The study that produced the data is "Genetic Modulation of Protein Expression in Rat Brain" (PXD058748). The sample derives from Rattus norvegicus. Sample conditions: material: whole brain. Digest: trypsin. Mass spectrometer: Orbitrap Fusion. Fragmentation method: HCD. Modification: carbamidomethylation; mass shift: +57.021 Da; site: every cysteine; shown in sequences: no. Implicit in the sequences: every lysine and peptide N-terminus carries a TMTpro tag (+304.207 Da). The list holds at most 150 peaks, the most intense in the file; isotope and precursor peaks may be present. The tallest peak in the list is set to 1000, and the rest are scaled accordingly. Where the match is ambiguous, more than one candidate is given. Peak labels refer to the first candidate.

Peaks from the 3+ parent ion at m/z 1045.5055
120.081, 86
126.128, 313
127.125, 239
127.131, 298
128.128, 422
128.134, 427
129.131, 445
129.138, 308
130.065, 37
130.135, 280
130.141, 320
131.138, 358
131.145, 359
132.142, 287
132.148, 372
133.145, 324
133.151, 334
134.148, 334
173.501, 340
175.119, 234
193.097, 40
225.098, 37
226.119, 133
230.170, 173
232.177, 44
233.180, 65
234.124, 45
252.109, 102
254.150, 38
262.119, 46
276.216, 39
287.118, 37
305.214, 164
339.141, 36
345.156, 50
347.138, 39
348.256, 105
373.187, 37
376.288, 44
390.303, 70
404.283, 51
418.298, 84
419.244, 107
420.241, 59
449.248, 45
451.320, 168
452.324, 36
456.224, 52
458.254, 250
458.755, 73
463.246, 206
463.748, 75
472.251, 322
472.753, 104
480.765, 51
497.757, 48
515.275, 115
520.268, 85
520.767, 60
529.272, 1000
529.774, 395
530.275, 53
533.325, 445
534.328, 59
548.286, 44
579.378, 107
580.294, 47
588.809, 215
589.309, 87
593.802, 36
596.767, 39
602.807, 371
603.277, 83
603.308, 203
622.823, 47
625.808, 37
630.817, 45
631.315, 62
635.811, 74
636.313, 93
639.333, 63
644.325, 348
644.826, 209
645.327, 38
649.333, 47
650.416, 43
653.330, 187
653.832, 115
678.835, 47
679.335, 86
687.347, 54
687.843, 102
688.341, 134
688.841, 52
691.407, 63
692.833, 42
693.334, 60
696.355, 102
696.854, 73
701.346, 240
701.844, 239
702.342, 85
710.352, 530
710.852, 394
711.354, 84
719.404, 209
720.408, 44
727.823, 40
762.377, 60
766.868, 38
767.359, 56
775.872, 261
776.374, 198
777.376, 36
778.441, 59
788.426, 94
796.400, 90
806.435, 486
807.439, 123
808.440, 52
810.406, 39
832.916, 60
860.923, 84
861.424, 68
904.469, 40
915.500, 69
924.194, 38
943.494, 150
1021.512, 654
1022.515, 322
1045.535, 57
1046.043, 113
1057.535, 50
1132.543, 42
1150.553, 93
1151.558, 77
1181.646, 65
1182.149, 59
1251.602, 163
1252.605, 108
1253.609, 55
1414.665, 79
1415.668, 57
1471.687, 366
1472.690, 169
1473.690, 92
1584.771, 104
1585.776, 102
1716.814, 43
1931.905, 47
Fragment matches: 175.119 is y1; 419.244 is y3; 548.286 is y4; 649.333 is y5; 796.400 is y6; 1021.512 is y8; 1150.553 is y9; 1251.602 is y10; 1414.665 is y11; 1471.687 is y12; 1584.771 is y13; 418.298 is b1; 533.325 is b2; 719.404 is b3; 806.435 is b4; 943.494 is b5; 472.251 is b5^2; 1057.535 is b6; 529.272 is b6^2; 602.807 is b7^2; 653.330 is b8^2; 710.352 is b9^2; 775.872 is b10^2; 860.923 is b12^2; 530.275 is y4-H2O; 1132.543 is y9-H2O; 788.426 is b4-H2O; 463.246 is b5-H2O^2; 520.268 is b6-H2O^2; 593.802 is b7-H2O^2; 644.325 is b8-H2O^2; 701.346 is b9-H2O^2; 766.868 is b10-H2O^2; 767.359 is b10-NH3^2; 390.303 is a1; 691.407 is a3; 778.441 is a4; 915.500 is a5; 225.098 is internal SH; 226.119 is internal PQ; 234.124 is internal NF-CO; 252.109 is internal HN; 262.119 is internal NF; 339.141 is internal SHN; 347.138 is internal TNM; 373.187 is internal PQF; 603.277 is internal PQFTE; 120.081 is immonium F; 305.214 is cleaved tag; 126.128 is reporter; 127.125 is reporter; 127.131 is reporter; 128.128 is reporter; 128.134 is reporter; 129.131 is reporter; 129.138 is reporter; 130.135 is reporter; 130.141 is reporter; 131.138 is reporter; 131.145 is reporter; 132.142 is reporter; 132.148 is reporter; 133.145 is reporter; 133.151 is reporter; 134.148 is reporter; 463.748 is b5-H2O^2 13C; 472.753 is b5^2 13C; 520.767 is b6-H2O^2 13C; 529.774 is b6^2 13C; 534.328 is b2 13C; 603.308 is b7^2 13C; 644.826 is b8-H2O^2 13C; 645.327 is b8-H2O^2 13C2; 653.832 is b8^2 13C; 701.844 is b9-H2O^2 13C; 702.342 is b9-H2O^2 13C2; 710.852 is b9^2 13C; 711.354 is b9^2 13C2; 720.408 is b3 13C; 776.374 is b10^2 13C; 807.439 is b4 13C; 808.440 is b4 13C2; 861.424 is b12^2 13C; 1022.515 is y8 13C; 1151.558 is y9 13C; 1252.605 is y10 13C; 1253.609 is y10 13C2; 1415.668 is y11 13C; 1472.690 is y12 13C; 1473.690 is y12 13C2; 1585.776 is y13 13C
Matches:
  LDWSHNFTNMLGYTEPQFTELMR (99%)
Theoretical neutral mass: 3133.4962 Da | Explained intensity: 80% | Observed mass: 3133.495 Da